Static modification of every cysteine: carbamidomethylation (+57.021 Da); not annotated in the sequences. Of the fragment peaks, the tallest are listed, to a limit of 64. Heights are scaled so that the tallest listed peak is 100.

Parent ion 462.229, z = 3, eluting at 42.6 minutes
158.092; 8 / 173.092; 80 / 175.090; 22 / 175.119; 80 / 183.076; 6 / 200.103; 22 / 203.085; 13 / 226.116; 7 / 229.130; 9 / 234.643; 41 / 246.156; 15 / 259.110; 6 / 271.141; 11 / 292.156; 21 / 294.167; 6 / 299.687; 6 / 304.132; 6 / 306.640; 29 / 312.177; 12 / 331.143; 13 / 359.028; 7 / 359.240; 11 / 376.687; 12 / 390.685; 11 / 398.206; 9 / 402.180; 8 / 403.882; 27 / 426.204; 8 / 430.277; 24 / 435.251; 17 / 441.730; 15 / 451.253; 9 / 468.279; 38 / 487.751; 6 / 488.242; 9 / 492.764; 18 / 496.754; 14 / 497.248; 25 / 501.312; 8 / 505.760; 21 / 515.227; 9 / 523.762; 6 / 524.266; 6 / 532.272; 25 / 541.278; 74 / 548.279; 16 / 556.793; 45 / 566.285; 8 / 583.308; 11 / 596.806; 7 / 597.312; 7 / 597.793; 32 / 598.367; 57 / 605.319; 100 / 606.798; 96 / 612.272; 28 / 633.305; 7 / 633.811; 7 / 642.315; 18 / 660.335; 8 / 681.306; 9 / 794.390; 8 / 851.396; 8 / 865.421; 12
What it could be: {"TAMAQALDDHRR": "99%"}
Mods: none | Bonds covered: 8 of 11 | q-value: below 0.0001 | Organism: Ruegeria pomeroyi | Order taken from the database: A6-D8, H10-R11
Peak assignments:
* 606.80 = y10++
* 173.09 = b2
* 175.12 = y1
* 541.28 = y9++
* 234.64 = y3++
* 468.28 = y3
* 597.79 = y10-H2O++
* 497.25 = y8-NH3++
* 532.27 = y9-H2O++
* 175.09 = AM-CO internal
* 200.10 = AQ internal
* 505.76 = y8++
* 292.16 = y4++
* 642.32 = y11++
* 441.73 = y7++
* 496.75 = y8-H2O++
* 331.14 = MAQ internal
* 203.09 = AM internal
* 865.42 = y7-NH3
* 271.14 = AQA internal
* 583.31 = y4
* 451.25 = y3-NH3
* 681.31 = y5-NH3
* 402.18 = AMAQ internal
* 158.09 = y1-NH3
* 794.39 = y6-NH3
* 633.81 = y11-H2O++ iso1
* 633.31 = y11-H2O++
* 294.17 = HR internal
* 304.13 = b3

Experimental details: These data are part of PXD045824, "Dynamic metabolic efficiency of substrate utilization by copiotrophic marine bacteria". Organisms in this study: Alteromonas macleodii and Ruegeria pomeroyi DSS-3. Two copiotrophic marine bacteria, Ruegeria pomeroyi DSS-3 and Alteromonas macleodii MIT1002, were grown in batch culture on glucose, acetate, or both at equal carbon equivalents. Growth, uptake, respiration and gene and protein expression were followed through the growth cycle to understand determinants of bacterial growth and carbon use efficiency. Proteomes of biological triplicates were measured by label-free LC-MS/MS. Sample conditions: strain: DSS-3; material: cells; medium: acetate. Digestion protease: trypsin. These spectra were measured on Orbitrap Fusion.